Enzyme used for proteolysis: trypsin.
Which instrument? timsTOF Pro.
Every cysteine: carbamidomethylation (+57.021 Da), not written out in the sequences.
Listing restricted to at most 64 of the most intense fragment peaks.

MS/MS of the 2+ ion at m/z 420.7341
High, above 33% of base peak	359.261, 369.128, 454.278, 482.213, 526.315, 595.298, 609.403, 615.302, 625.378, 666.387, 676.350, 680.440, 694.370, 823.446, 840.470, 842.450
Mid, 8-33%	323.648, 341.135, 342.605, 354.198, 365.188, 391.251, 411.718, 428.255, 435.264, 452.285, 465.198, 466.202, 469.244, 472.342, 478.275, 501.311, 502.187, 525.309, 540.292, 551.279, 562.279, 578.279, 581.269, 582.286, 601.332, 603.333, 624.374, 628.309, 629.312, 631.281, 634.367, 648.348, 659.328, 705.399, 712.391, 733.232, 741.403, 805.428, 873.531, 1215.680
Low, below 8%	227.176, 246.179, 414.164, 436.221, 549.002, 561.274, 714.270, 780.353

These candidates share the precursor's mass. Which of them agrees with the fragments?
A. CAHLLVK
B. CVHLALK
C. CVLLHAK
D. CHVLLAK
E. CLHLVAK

A, peptide CAHLLVK. The matched b and y ions number 9 for A, 2 for B, 2 for C, 2 for D and 2 for E.

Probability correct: 99%
Peak labels: b5 at 595.298 | b4 at 482.213 | b6 at 694.370 | b6-18 at 676.350 | y6 at 680.440 | y5 at 609.403 | parent at 840.470 | y3 at 359.261 | b3 at 369.128 | y4 at 472.342 | internal AHLL at 435.264 | a3 at 341.135 | y2 at 246.179